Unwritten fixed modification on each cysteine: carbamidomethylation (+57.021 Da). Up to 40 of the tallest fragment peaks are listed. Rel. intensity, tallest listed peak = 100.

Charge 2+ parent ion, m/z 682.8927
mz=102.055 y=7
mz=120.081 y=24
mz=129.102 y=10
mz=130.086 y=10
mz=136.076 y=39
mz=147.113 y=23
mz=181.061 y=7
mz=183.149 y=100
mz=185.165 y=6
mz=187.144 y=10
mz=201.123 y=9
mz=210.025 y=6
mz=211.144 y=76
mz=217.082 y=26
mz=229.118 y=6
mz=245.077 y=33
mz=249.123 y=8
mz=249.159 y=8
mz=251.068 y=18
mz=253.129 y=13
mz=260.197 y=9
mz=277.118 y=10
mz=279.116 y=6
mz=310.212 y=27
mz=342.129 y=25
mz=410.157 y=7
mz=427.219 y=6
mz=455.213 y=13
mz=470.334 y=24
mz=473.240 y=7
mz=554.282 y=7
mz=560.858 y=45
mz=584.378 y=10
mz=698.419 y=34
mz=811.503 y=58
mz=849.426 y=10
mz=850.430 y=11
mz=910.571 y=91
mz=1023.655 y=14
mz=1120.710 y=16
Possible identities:
1. DEPIVLNNPLLK (almost certain)
Elemental formula: C62H105N15O19
Theoretical neutral mass: 1363.7711 Da
Error: -0.2 ppm
Share of listed intensity explained: 76%
Backbone bonds with an ion: 9 of 11
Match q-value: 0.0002
From protein: NADP-dependent oxidoreductase domain-containing protein (PLOB_00000505, A0ABN8MSU9)
Observed mass: 1363.771 Da
Peaks accounted for: immonium E (102.055) | y1-H2O (129.102) | y1-NH3 (130.086) | y1 (147.113) | int PI-CO (183.149) | int PI (211.144) | a2 (217.082) | b2 (245.077) | y2 (260.197) | int PIV (310.212) | b3 (342.129) | a4 (427.219) | b4 (455.213) | y4 (470.334) | b5 (554.282) | y10^2 (560.858) | y5 (584.378) | y6 (698.419) | y7 (811.503) | y8 (910.571) | y9 (1023.655) | y10 (1120.710)

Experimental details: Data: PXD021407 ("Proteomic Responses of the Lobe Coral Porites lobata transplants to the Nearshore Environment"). Sample from Porites lobata. Conditions of this sample: material: coral fragment; extract: host S9 post-mitochondrial protein fraction, tryptic digest. Digestion protease: trypsin. Run on Q Exactive, fragmented with HCD.